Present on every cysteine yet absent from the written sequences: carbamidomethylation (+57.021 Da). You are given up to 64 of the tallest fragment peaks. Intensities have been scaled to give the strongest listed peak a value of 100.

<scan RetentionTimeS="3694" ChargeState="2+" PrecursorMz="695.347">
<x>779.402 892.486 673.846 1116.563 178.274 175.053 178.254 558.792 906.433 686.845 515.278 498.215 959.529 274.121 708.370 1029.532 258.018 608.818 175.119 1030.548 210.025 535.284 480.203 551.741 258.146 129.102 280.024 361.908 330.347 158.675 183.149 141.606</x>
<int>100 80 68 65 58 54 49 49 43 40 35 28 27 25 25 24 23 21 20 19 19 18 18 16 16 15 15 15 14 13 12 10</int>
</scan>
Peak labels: 175.12: y1 +R; 708.37: y5; 779.40: y6 +A; 892.49: y7 +L; 1029.53: y8 +H; 515.28: y8++; 1116.56: y9 +S; 558.79: y9++; 175.05: b1 +[+43.0058]-M; 274.12: b2 +V; 498.22: b4 +SH; 480.20: b4-H2O; 686.85: prec-NH3++
Peptide call: [+43.0058]-MVSHLAEEFKR
Est. probability: 85%
Mods: carbamylation on the N-terminus; Chemical formula: C60H96N18O18S; Monoisotopic mass: 1388.6871 Da; Intensity explained: 54%; Backbone bonds with an ion: 7 of 10; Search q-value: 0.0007; Precursor neutral mass: 1388.679 Da; Stretches of unproven order: E7-K10

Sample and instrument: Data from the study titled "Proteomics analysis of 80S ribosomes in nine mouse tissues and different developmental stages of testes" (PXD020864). The sample originates from Mus musculus. Recorded for this sample: material: testis; time: adult; extract: 80S ribosome (monosome) proteins. Protease used: trypsin. The measurements used Orbitrap Fusion Lumos as the mass spectrometer and HCD for fragmentation.